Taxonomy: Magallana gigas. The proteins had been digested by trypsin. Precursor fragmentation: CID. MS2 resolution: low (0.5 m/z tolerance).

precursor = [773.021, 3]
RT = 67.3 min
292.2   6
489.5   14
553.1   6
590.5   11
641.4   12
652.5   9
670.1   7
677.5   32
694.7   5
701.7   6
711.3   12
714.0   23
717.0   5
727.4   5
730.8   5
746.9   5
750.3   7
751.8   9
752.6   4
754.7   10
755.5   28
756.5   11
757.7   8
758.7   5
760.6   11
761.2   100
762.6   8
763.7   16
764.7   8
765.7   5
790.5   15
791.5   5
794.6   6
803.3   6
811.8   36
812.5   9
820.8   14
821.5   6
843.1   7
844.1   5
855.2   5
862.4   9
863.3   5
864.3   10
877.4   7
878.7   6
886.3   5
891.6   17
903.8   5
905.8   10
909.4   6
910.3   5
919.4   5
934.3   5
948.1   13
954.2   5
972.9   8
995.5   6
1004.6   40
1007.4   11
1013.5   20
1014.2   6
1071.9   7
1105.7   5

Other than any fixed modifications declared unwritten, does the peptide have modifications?
The answer is no.

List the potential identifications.
1. YQPPDWFTNNYTISTNAER	high, 99%

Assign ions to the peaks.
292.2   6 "b2"
489.5   14 "y4"
553.1   6 "unknown"
590.5   11 "y5"
641.4   12 "unknown"
652.5   9 "unknown"
670.1   7 "unknown"
677.5   32 "y6"
694.7   5 "unknown"
701.7   6 "unknown"
711.3   12 "unknown"
714.0   23 "b11(2+)"
717.0   5 "unknown"
727.4   5 "unknown"
730.8   5 "unknown"
746.9   5 "unknown"
750.3   7 "unknown"
751.8   9 "unknown"
752.6   4 "unknown"
754.7   10 "unknown"
755.5   28 "b12-18(2+)"
756.5   11 "unknown"
757.7   8 "unknown"
758.7   5 "unknown"
760.6   11 "unknown"
761.2   100 "unknown"
762.6   8 "unknown"
763.7   16 "unknown"
764.7   8 "unknown"
765.7   5 "unknown"
790.5   15 "y7"
791.5   5 "y7 iso1"
794.6   6 "unknown"
803.3   6 "unknown"
811.8   36 "b13-18(2+)"
812.5   9 "unknown"
820.8   14 "unknown"
821.5   6 "unknown"
843.1   7 "unknown"
844.1   5 "unknown"
855.2   5 "unknown"
862.4   9 "unknown"
863.3   5 "unknown"
864.3   10 "b14(2+)"
877.4   7 "unknown"
878.7   6 "unknown"
886.3   5 "unknown"
891.6   17 "y8"
903.8   5 "unknown"
905.8   10 "unknown"
909.4   6 "unknown"
910.3   5 "unknown"
919.4   5 "unknown"
934.3   5 "unknown"
948.1   13 "unknown"
954.2   5 "unknown"
972.9   8 "unknown"
995.5   6 "unknown"
1004.6   40 "y17-18(2+)"
1007.4   11 "b17(2+)"
1013.5   20 "y17(2+)"
1014.2   6 "unknown"
1071.9   7 "unknown"
1105.7   5 "unknown"

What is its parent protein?
Peptidase S54 rhomboid domain-containing protein (A0A8W8KQF2), residues 735 to 753 (shared; other genes: 3).

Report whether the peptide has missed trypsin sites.
No missed sites.

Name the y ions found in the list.
y4, y5, y6, y7, y8 and y17.